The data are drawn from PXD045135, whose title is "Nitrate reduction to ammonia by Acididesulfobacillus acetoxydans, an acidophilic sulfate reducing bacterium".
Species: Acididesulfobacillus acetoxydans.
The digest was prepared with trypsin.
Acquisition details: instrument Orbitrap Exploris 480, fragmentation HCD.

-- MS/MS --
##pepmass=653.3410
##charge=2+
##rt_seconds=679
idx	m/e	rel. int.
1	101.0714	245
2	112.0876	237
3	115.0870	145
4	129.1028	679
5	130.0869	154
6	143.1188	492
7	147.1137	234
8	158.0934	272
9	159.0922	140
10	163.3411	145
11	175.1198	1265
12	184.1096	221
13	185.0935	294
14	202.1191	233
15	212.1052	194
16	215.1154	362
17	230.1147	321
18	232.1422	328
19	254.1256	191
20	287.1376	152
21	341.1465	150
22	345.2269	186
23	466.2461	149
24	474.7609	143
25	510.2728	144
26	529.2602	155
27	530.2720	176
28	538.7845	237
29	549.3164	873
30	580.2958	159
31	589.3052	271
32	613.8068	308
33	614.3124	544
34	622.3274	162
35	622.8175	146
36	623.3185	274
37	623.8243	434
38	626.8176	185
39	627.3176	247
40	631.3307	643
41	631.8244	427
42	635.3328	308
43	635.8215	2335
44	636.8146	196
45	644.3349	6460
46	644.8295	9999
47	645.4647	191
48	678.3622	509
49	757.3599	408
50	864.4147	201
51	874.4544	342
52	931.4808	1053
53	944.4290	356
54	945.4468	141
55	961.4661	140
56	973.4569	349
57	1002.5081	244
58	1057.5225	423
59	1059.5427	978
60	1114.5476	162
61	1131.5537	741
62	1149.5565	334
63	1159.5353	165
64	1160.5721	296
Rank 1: QTGAGGREGFLGR (confidence 99%)
Mods: none; Calculated monoisotopic mass: 1304.6585 Da; Error: +6.8 ppm; Share of listed intensity explained: 73%; Bond coverage: 9 of 12; Protein: Sporulation protein YabP (DEACI_0536, A0A8S0WE71); Location: 86-98; Species: Acididesulfobacillus acetoxydans; Observed mass: 1304.667 Da; Stretches of unproven order: G5-R7, G9-F10
Identified fragments: y_1+ +R 175.12 | y_2+ +G 232.14 | y_3+ +L 345.23 | y_5+ +GF 549.32 | y_6+ +E 678.36 | y_9++ +GGR 474.76 | y_10++ +A 510.27 | y_11++ +G 538.78 | y_12++ +T 589.31 | b_2+ +QT 230.11 | b_3+ +G 287.14 | b_8+ 757.36 | b_10+ +GF 961.47 | b_12+ +LG 1131.55 | y_1-NH3+ 158.09 | y_2-NH3+ 215.12 | y_8-NH3+ 874.45 | y_9-NH3+ 931.48 | y_9-NH3++ 466.25 | y_10-NH3+ 1002.51 | y_11-NH3+ 1059.54 | y_11-NH3++ 530.27 | y_12-NH3+ 1160.57 | y_12-H2O++ 580.30 | b_2-H2O+ 212.11 | b_4-NH3+ 341.15 | b_10-NH3+ 944.43 | b_11-NH3+ 1057.52 | b_11-NH3++ 529.26 | b_12-NH3+ 1114.55 | a_1+ 101.07 | a_2+ 202.12 | parent-H2O++ 644.33 | parent-NH3++ 644.83 | immonium R-NH3 112.09